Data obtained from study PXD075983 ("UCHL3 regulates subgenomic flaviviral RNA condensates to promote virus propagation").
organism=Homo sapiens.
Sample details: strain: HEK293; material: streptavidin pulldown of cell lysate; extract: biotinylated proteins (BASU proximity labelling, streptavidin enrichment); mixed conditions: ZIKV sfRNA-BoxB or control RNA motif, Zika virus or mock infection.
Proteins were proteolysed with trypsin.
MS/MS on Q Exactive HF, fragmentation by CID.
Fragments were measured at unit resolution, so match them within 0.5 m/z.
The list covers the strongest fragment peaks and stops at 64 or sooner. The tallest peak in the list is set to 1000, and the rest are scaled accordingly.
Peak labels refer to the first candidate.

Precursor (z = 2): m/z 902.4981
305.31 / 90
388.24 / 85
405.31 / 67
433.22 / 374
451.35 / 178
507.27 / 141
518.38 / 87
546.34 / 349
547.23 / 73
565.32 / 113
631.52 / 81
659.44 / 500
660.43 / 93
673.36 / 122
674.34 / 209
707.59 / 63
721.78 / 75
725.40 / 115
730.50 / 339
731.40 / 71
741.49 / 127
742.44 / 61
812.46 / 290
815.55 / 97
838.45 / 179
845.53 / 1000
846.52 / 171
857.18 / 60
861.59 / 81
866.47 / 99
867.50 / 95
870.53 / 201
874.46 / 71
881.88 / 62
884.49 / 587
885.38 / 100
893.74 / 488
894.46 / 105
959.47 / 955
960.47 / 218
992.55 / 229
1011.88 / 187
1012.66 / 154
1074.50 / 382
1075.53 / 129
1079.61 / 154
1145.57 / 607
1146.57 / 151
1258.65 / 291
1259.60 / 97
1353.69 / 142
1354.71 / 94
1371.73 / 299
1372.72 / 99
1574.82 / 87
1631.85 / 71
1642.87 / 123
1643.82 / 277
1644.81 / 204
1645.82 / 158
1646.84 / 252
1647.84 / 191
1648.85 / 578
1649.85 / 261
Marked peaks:
451.35 → y1
565.32 → y2
725.40 → y3
812.46 → y4
959.47 → y5
1074.50 → y6
1145.57 → y7
1258.65 → y8
1371.73 → y9
433.22 → b1
546.34 → b2
659.44 → b3
730.50 → b4
845.53 → b5
992.55 → b6
1079.61 → b7
1353.69 → b9
405.31 → a1
518.38 → a2
631.52 → a3
893.74 → parent-H2O²⁺
547.23 → b2+i
660.43 → b3+i
731.40 → b4+i
846.52 → b5+i
960.47 → y5+i
1075.53 → y6+i
1146.57 → y7+i
1259.60 → y8+i
1372.72 → y9+i
Rank 1: (tmtpro)-QLLADFSC(cam)NK(tmtpro)
Estimated confidence: confident
Explained intensity: 60%
From protein: Protein-glutamine gamma-glutamyltransferase E (TGM3, Q08188)
Organism: Homo sapiens
Measured neutral mass: 1802.982 Da
Order taken from the database: none